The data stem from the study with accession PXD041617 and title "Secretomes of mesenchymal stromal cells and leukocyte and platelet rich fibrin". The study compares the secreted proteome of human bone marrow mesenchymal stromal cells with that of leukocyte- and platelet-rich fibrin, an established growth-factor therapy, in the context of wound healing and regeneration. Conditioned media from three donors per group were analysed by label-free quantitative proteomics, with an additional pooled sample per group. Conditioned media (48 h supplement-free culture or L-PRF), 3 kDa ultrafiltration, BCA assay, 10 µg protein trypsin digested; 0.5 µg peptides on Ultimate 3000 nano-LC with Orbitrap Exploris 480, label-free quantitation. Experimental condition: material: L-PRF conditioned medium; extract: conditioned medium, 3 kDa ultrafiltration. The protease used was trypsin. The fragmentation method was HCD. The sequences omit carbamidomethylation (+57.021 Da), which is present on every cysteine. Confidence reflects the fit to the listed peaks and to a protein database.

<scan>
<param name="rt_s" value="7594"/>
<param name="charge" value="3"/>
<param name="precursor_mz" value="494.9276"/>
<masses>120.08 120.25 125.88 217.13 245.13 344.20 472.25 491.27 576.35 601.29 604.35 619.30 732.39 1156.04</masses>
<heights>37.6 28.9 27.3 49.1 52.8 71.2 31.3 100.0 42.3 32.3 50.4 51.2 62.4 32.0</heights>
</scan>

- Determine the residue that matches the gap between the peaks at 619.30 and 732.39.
  Gap 113.09: leucine or isoleucine (L/I), residue mass 113.08.

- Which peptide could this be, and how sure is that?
  PFVFLM[Oxidation]IEQNTK 99%

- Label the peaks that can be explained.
  m/z 491.27: b(4)
m/z 344.20: b(3)
m/z 732.39: y(6)
m/z 245.13: b(2)
m/z 619.30: y(5)
m/z 604.35: b(5)
m/z 217.13: a(2)
m/z 576.35: a(5)
m/z 120.08: imm. F
m/z 601.29: y(5)-H2O
m/z 472.25: y(4)-H2O

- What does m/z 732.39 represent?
  You are looking at y(6) at m/z 732.39, which corresponds to the last 6 residues (IEQNTK), charge 1+.

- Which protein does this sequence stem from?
  Alpha-1-antitrypsin (SERPINA1, P01009), residues 393 to 404.